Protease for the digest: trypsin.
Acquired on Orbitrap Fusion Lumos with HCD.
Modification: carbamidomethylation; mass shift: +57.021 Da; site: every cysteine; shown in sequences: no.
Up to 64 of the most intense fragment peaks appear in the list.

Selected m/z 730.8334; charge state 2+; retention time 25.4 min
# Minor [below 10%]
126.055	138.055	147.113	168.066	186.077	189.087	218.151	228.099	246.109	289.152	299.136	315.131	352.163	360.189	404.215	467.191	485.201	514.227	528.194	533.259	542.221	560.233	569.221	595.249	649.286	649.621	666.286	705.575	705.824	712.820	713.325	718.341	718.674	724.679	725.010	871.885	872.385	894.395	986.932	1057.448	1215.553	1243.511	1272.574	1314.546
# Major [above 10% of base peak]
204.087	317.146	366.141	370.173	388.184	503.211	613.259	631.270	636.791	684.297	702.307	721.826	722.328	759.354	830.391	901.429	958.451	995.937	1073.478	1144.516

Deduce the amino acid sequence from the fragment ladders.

Neutral precursor mass: 1459.652 Da, from m/z 730.8334 at charge 2+.

With water plus a proton (19.018) as the starting point, the y ladder from the C-terminus reads:
y1 147.113: +128.095 = K
y2 218.151: +71.038 = A
y 404.215: +186.064 = a gap consistent with W, or A + D, or E + G
y 533.259: +129.044 = E
y 759.354: +226.095 = a gap consistent with E + P
y 830.391: +71.037 = A
y 901.429: +71.038 = A
y 958.451: +57.022 = G
y 1073.478: +115.027 = D
y 1144.516: +71.038 = A
y 1215.553: +71.037 = A
y 1272.574: +57.021 = G
Difference between MH+ and the last y ion: 188.09 = a gap consistent with S + T

b series, reading in from the N-terminus, initial value a proton (1.007):
b2 189.087: +188.080 = a gap consistent with G + M, or S + T
b3 246.109: +57.022 = G
b4 317.146: +71.037 = A
b5 388.184: +71.038 = A
b6 503.211: +115.027 = D
b7 560.233: +57.022 = G
b8 631.270: +71.037 = A
b9 702.307: +71.037 = A
b 1057.448: +355.141 = unidentified residues
b 1243.511: +186.063 = a gap consistent with W, or A + D, or E + G
b 1314.546: +71.035 = A
Final b -> MH+ less water: 128.10 = K

That gives {188.080}GAADGAA{226.095}E{186.063}AK; these steps do not settle the rest.

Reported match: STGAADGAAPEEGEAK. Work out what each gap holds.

188.080: ST, 188.080 by calculation
226.095: PE, 226.095 by calculation
186.063: GE, 186.064 by calculation
The whole peptide comes to 1459.643 Da, against 1459.652 measured.

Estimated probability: 0.99
Ions assigned: y1+ at 147.11, b2+ at 189.09, y2+ at 218.15, b3-H2O+ at 228.10, b3+ at 246.11, a4+ at 289.15, b4-H2O+ at 299.14, internal-GAAD at 315.13, b4+ at 317.15, a5+ at 360.19, b5-H2O+ at 370.17, b5+ at 388.18, y4+ at 404.22, b6-H2O+ at 485.20, b6+ at 503.21, y5+ at 533.26, b7-H2O+ at 542.22, b7+ at 560.23, b8-H2O+ at 613.26, b8+ at 631.27, y14++ at 636.79, b9-H2O+ at 684.30, b9+ at 702.31, precursor-H2O++ at 721.83, precursor-H2O++ M+1 at 722.33, y7+ at 759.35, y8+ at 830.39, y9+ at 901.43, y10+ at 958.45, b12+ at 1057.45, y11+ at 1073.48, y12+ at 1144.52, y13+ at 1215.55, b14+ at 1243.51, y14+ at 1272.57, b15+ at 1314.55